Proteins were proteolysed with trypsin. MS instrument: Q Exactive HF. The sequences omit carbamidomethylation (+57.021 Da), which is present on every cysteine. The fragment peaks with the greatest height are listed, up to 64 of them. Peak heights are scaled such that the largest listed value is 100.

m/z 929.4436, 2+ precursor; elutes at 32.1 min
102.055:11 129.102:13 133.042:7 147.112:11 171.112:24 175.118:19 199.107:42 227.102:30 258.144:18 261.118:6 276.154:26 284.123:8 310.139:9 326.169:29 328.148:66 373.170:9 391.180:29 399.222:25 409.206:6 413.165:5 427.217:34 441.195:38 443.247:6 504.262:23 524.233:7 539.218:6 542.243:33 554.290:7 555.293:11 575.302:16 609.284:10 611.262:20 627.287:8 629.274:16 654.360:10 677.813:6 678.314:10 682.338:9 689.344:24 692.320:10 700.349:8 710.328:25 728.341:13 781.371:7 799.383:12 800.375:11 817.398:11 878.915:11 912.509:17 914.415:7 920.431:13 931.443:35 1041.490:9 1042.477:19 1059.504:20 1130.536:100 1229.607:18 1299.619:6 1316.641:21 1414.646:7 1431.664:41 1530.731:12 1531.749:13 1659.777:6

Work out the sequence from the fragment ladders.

The precursor ion at m/z 929.4436 carries charge 2+, so its neutral mass is 1856.873 Da.

y series | from C-terminus | start H2O + H+ (19.018):
y1 147.112: +128.094 = K
y2 276.154: +129.042 = E
y3 391.180: +115.026 = D
y4 504.262: +113.082 = L/I
y5 575.302: +71.040 = A
y6 689.344: +114.042 = N
y7 817.398: +128.054 = Q
y8 931.443: +114.045 = N
y9 1059.504: +128.061 = Q
y10 1130.536: +71.032 = A
y11 1229.607: +99.071 = V
y12 1316.641: +87.034 = S
y13 1431.664: +115.023 = D
y14 1530.731: +99.067 = V
y15 1659.777: +129.046 = E
Beyond the last y ion, up to the whole peptide (MH+): 198.10 = a gap that could be P + T

Take a proton (1.007) as the start and read the b series from the N-terminus:
b2 199.107: +198.100 = a gap that could be P + T
b3 328.148: +129.041 = E
b4 427.217: +99.069 = V
b5 542.243: +115.026 = D
b6 629.274: +87.031 = S
b7 728.341: +99.067 = V
b8 799.383: +71.042 = A
b10 1041.490: +242.107 = a gap that could be E + L/I, or N + Q

From these steps alone: [198.100 Da]EVDSVAQNQNALDEK. Read L as L or I.

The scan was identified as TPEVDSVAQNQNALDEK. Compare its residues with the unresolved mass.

TP weighs 198.100, for the gap of 198.100.
Whole peptide: calculated 1856.875 Da, measured 1856.873.

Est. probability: 0.99
Peak labels:
* 147.11 = y1
* 276.15 = y2
* 391.18 = y3
* 504.26 = y4
* 575.30 = y5
* 689.34 = y6
* 817.40 = y7
* 931.44 = y8
* 1059.50 = y9
* 1130.54 = y10
* 1229.61 = y11
* 1316.64 = y12
* 1431.66 = y13
* 1530.73 = y14
* 1659.78 = y15
* 878.92 = y16²⁺
* 199.11 = b2
* 328.15 = b3
* 427.22 = b4
* 542.24 = b5
* 629.27 = b6
* 728.34 = b7
* 799.38 = b8
* 1041.49 = b10
* 129.10 = y1-H2O
* 258.14 = y2-H2O
* 373.17 = y3-H2O
* 800.38 = y7-NH3
* 914.42 = y8-NH3
* 1042.48 = y9-NH3
* 1299.62 = y12-NH3
* 1414.65 = y13-NH3
* 310.14 = b3-H2O
* 409.21 = b4-H2O
* 524.23 = b5-H2O
* 611.26 = b6-H2O
* 710.33 = b7-H2O
* 781.37 = b8-H2O
* 171.11 = a2
* 399.22 = a4
* 700.35 = a7
* 920.43 = precursor-H2O²⁺
* 227.10 = internal PE
* 326.17 = internal PEV
* 441.20 = internal PEVD
* 102.06 = imm. E